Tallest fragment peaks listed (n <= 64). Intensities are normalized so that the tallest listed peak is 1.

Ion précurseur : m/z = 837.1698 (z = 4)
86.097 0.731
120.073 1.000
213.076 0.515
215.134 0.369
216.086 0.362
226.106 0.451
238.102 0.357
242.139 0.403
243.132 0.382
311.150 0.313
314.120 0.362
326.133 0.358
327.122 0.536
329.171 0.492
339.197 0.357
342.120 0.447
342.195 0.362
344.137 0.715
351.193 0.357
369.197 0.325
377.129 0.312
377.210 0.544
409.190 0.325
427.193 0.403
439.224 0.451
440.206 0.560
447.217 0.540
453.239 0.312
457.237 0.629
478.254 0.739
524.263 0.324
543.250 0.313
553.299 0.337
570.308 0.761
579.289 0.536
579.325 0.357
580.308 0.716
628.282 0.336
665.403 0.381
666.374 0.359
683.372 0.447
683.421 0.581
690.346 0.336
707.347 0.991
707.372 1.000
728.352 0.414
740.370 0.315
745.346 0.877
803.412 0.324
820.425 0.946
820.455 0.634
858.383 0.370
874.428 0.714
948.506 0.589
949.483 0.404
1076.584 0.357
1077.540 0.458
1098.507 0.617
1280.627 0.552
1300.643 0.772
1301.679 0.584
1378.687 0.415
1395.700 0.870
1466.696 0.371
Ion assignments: imm(L/I) 86.097, y3 377.210, b4-H2O 439.224, b4-NH3 440.206, b4 457.237, y4 478.254, b5-NH3 553.299, b6-H2O 665.403, b6-NH3 666.374, b6 683.421, y6-NH3 690.346, y6 707.372, y7-NH3 803.412, y7 820.455, y8 948.506, y9 1076.584, y12-NH3 1378.687, y12 1395.700, y13 1466.696
Possible sequences:
1) QSQIILPASLFNDPQLNADGFQQLQTTTTR, 0.90
Modifications: none | Monoisotopic mass: 3344.7001 Da | Share of listed intensity explained: 32% | Cleavages seen: 10 of 29 | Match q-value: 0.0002 | Residues whose order the peaks leave open: Q1-I4, P7-N17, D19-F21, Q25-T26, T28-R30

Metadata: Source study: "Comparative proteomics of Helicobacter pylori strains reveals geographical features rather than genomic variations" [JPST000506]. Digestion was done with trypsin.